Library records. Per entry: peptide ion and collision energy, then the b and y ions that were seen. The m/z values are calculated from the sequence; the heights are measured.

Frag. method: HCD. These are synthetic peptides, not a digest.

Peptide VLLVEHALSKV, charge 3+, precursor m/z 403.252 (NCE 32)
(118.086,29%) (y1);(213.160,100%) (b2);(246.181,28%) (y2);(326.244,6%) (b3);(327.700,36%) (y6^2);(333.213,28%) (y3);(392.222,35%) (y7^2);(441.756,41%) (y8^2);(446.297,22%) (y4);(498.298,29%) (y9^2)
(517.334,44%) (y5);(654.393,57%) (y6);(783.436,60%) (y7);(882.504,42%) (y8);(995.588,5%) (y9)

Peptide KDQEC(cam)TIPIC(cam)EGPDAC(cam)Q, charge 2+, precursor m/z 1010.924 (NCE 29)
(147.076,22%) (y1);(244.129,3%) (b2);(307.107,40%) (y2);(372.188,23%) (b3);(378.144,4%) (y3);(501.230,5%) (b4);(590.224,27%) (y5);(647.245,40%) (y6);(661.261,8%) (b5);(762.309,13%) (b6)
(776.288,9%) (y7);(822.356,3%) (b14^2);(875.393,100%) (b7);(936.319,19%) (y8);(1085.530,15%) (b9);(1146.455,69%) (y10);(1245.560,4%) (b10);(1374.603,4%) (b11);(1431.624,2%) (b12)

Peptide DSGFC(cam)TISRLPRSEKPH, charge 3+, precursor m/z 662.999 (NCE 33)
(156.077,100%) (y1);(191.116,2%) (y3^2);(203.066,15%) (b2);(253.130,63%) (y2);(260.088,9%) (b3);(381.224,3%) (y3);(407.156,6%) (b4);(425.730,4%) (y7^2);(482.272,3%) (y8^2);(512.729,1%) (b9^2)
(560.323,2%) (y9^2);(567.187,1%) (b5);(569.271,2%) (b10^2);(597.299,3%) (y5);(603.839,6%) (y10^2);(660.381,7%) (y11^2);(695.848,4%) (b12^2);(710.905,14%) (y12^2);(739.364,3%) (b13^2);(790.920,34%) (y13^2)
(803.886,12%) (b14^2);(850.453,4%) (y7);(864.454,11%) (y14^2);(867.933,88%) (b15^2);(892.965,29%) (y15^2);(916.460,9%) (b16^2);(936.481,3%) (y16^2);(1024.452,2%) (b9)

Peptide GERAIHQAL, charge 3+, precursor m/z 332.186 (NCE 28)
(132.102,24%) (y1);(187.071,2%) (b2);(203.139,2%) (y2);(332.680,63%) (b6^2);(343.172,6%) (b3);(396.709,100%) (b7^2);(414.210,9%) (b4);(432.228,16%) (b8^2);(527.294,26%) (b5);(652.378,4%) (y6)
(664.353,89%) (b6)

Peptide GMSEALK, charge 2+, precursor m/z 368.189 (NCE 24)
(147.113,8%) (y1);(189.069,13%) (b2);(260.197,7%) (y2);(274.158,1%) (y5^2);(276.101,1%) (b3);(331.234,11%) (y3);(339.678,4%) (y6^2);(405.144,1%) (b4);(460.277,5%) (y4);(476.181,1%) (b5)
(547.309,100%) (y5);(589.265,1%) (b6);(678.349,1%) (y6)

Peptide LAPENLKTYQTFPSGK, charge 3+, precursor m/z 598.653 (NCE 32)
(147.113,7%) (y1);(185.128,30%) (b2);(194.613,1%) (y4^2);(204.134,14%) (y2);(291.166,10%) (y3);(388.219,100%) (y4);(464.232,1%) (y8^2);(525.267,3%) (b5);(535.287,24%) (y5);(578.803,12%) (y10^2)
(635.346,9%) (y11^2);(636.335,36%) (y6);(692.367,53%) (y12^2);(756.888,48%) (y13^2);(764.394,16%) (y7);(805.415,83%) (y14^2);(840.933,9%) (y15^2);(927.457,19%) (y8);(1028.505,30%) (y9);(1156.600,15%) (y10)
(1269.684,4%) (y11);(1383.727,3%) (y12)

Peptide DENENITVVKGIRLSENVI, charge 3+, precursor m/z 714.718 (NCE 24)
(132.102,40%) (y1);(231.170,8%) (y2);(245.077,32%) (b2);(359.120,4%) (b3);(488.162,5%) (b4);(564.840,2%) (y10^2);(602.205,3%) (b5);(614.375,1%) (y11^2);(663.909,2%) (y12^2);(734.891,1%) (b13^2)
(770.975,7%) (y14^2);(816.337,2%) (b7);(827.996,19%) (y15^2);(830.473,2%) (y7);(834.949,6%) (b15^2);(892.517,17%) (y16^2);(899.471,4%) (b16^2);(915.405,2%) (b8);(949.539,66%) (y17^2);(956.492,100%) (b17^2)
(1000.579,4%) (y9);(1006.026,57%) (b18^2);(1014.474,2%) (b9)

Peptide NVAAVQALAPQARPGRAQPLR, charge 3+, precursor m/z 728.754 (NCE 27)
(175.119,22%) (y1);(214.119,59%) (b2);(285.156,45%) (b3);(356.193,57%) (b4);(447.767,6%) (y8^2);(455.261,14%) (b5);(583.320,5%) (b6);(654.357,8%) (b7);(673.892,22%) (y12^2);(694.394,14%) (b14^2)
(709.410,29%) (y13^2);(765.952,34%) (y14^2);(801.471,50%) (y15^2);(865.500,100%) (y16^2);(894.527,4%) (y8);(915.034,62%) (y17^2);(950.553,55%) (y18^2);(986.072,95%) (y19^2);(1005.571,23%) (b20^2)

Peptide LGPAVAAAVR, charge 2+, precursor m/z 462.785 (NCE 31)
(171.113,7%) (b2);(175.119,8%) (y1);(268.166,21%) (b3);(274.187,3%) (y2);(339.203,12%) (b4);(345.224,8%) (y3);(377.732,89%) (y8^2);(406.243,6%) (y9^2);(416.262,28%) (y4);(438.271,5%) (b5)
(487.299,100%) (y5);(586.367,78%) (y6);(657.404,53%) (y7);(754.457,18%) (y8);(811.478,31%) (y9)

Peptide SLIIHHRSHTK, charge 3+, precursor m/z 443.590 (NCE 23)
(147.113,1%) (y1);(201.123,17%) (b2);(248.160,1%) (y2);(314.207,3%) (b3);(383.209,5%) (y6^2);(451.739,14%) (y7^2);(508.281,30%) (y8^2);(541.304,1%) (b9^2);(564.823,100%) (y9^2);(621.365,3%) (y10^2)

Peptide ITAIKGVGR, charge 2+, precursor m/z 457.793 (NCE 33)
(175.119,9%) (y1);(215.139,18%) (b2);(232.140,4%) (y2);(258.666,15%) (y5^2);(286.176,14%) (b3);(315.208,15%) (y6^2);(331.209,5%) (y3);(350.727,34%) (y7^2);(388.230,82%) (y4);(399.260,2%) (b4)
(401.251,95%) (y8^2);(516.325,100%) (y5);(584.377,1%) (b6);(629.409,42%) (y6);(700.446,78%) (y7);(801.494,32%) (y8)

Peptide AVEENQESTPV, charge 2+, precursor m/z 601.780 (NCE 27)
(171.113,5%) (b2);(215.139,100%) (y2);(300.155,1%) (b3);(316.187,6%) (y3);(429.198,1%) (b4);(543.241,2%) (b5);(671.299,4%) (b6);(800.342,6%) (b7);(988.422,3%) (b9)

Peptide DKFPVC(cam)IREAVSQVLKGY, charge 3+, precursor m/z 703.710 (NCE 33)
(182.081,10%) (y1);(239.103,10%) (y2);(244.129,100%) (b2);(367.198,87%) (y3);(374.178,23%) (b6^2);(391.198,96%) (b3);(480.282,19%) (y4);(482.777,8%) (y9^2);(488.250,1%) (b4);(579.350,3%) (y5)
(587.319,1%) (b5);(608.811,2%) (b10^2);(658.345,2%) (b11^2);(701.861,2%) (b12^2);(761.906,4%) (y13^2);(765.890,6%) (b13^2);(794.441,3%) (y7);(811.440,3%) (y14^2);(815.424,4%) (b14^2);(859.967,23%) (y15^2)
(933.501,7%) (y16^2)

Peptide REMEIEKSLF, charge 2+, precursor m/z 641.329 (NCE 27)
(166.086,100%) (y1);(279.170,13%) (y2);(458.731,13%) (b7^2);(502.247,54%) (b8^2);(546.234,16%) (b4);(558.790,69%) (b9^2);(659.318,19%) (b5);(788.361,54%) (b6);(916.456,30%) (b7);(1003.488,18%) (b8)